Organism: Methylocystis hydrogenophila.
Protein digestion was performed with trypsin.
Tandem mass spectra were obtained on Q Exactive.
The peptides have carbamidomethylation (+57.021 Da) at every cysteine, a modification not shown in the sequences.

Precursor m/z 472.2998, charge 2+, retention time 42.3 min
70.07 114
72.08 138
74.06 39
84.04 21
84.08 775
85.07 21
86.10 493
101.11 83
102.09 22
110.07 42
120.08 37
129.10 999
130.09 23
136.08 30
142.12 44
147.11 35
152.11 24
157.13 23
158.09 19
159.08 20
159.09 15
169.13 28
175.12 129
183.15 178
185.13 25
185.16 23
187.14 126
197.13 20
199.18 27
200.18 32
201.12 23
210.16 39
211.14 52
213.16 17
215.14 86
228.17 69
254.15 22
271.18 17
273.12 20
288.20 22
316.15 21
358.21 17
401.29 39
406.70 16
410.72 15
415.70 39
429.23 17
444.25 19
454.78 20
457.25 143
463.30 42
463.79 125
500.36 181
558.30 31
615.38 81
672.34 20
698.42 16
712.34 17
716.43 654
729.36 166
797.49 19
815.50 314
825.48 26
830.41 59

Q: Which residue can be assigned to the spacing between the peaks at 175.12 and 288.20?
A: The interval measures 113.08 and matches leucine or isoleucine (L/I), residue mass 113.08.

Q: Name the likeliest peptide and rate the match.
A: KVTDVLLR
Match confidence: near certain

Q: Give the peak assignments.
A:
  72.08 V immonium
  74.06 T immonium
  84.08 K-NH3 immonium
  86.10 L/I immonium
  101.11 a1
  158.09 y1-NH3
  175.12 y1
  185.16 VL-CO internal
  200.18 a2
  201.12 VT internal
  210.16 b2-H2O
  211.14 b2-NH3
  213.16 VL internal
  228.17 b2
  271.18 y2-NH3
  288.20 y2
  316.15 VTD internal
  401.29 y3
  429.23 TDVL internal
  444.25 b4
  463.30 parent-H2O 2+
  463.79 parent-NH3 2+
  500.36 y4
  615.38 y5
  698.42 y6-H2O
  716.43 y6
  797.49 y7-H2O
  815.50 y7

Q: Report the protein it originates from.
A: Aminotransferase (aatA, A0A9W6LRY8, Methylocystis echinoides), residues 188 to 195 (shared; other genes: 2).